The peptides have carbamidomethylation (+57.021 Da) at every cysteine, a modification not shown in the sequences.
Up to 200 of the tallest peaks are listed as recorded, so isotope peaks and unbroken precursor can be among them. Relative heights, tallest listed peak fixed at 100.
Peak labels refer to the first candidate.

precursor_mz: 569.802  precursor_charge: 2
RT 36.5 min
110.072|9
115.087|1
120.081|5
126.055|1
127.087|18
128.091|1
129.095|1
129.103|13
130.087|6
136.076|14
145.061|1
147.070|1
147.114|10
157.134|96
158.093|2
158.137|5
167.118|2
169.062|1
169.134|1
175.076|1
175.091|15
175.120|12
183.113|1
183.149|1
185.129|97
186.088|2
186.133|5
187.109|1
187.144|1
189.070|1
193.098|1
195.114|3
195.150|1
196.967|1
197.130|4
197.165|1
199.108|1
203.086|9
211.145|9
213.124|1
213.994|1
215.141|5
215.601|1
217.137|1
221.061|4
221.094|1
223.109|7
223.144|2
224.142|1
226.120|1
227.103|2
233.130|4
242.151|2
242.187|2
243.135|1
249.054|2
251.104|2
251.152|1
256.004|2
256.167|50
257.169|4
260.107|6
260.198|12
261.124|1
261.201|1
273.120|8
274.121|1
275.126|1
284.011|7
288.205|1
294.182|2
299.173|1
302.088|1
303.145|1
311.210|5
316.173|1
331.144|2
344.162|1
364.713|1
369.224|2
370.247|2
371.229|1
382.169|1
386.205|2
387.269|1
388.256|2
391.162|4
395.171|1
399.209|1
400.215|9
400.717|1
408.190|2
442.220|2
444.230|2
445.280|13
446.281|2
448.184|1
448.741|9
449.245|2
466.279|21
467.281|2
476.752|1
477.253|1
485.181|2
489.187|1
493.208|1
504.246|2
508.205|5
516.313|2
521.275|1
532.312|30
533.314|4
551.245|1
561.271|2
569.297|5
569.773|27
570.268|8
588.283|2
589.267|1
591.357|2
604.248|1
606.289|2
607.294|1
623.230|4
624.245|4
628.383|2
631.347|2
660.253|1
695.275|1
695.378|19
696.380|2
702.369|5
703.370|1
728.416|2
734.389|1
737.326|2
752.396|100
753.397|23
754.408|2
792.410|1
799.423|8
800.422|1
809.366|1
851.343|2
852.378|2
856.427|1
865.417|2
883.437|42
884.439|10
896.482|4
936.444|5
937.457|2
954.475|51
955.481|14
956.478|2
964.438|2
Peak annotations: 147.114 y1 +K, 260.198 y2 +L, 388.256 y3 +Q, 445.280 y4 +G, 532.312 y5 +S, 695.378 y6 +Y, 752.396 y7 +G, 883.437 y8 +M, 442.220 y8^2, 954.475 y9 +A, 185.129 b2 +AL, 256.167 b3 +A, 444.230 b5 +MG, 129.103 y1-H2O, 130.087 y1-NH3, 242.187 y2-H2O, 370.247 y3-H2O, 371.229 y3-NH3, 734.389 y7-H2O, 167.118 b2-H2O, 157.134 a2, 145.061 internal SG, 158.093 internal GQ-CO, 175.091 internal AM-CO, 186.088 internal GQ, 189.070 internal MG, 193.098 internal GY-CO, 203.086 internal AM, 221.094 internal GY, 223.109 internal YS-CO, 242.151 internal QL, 251.104 internal YS, 260.107 internal AMG, 273.120 internal SGQ, 299.173 internal GQL, 316.173 internal LAM, 386.205 internal SGQL, 136.076 imm(Y), 158.137 a2 13C, 186.133 b2 13C, 257.169 b3 13C, 261.201 y2 13C, 274.121 internal SGQ 13C, 446.281 y4 13C, 533.314 y5 13C, 696.380 y6 13C, 753.397 y7 13C, 884.439 y8 13C, 955.481 y9 13C, 956.478 y9 13C2
Top hit: ALAMGYSGQLK
ID confidence: 99%
Next best: none close
Modified residues: none | Molecular formula: C50H83N13O15S | Calculated monoisotopic mass: 1137.5852 Da | Bonds covered: 9 of 10 | Protein: THO complex subunit 2 (THOC2, Q8NI27) | Residues whose order the peaks leave open: A1-L2

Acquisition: The biological source of the sample is Homo sapiens. These are HCD spectra.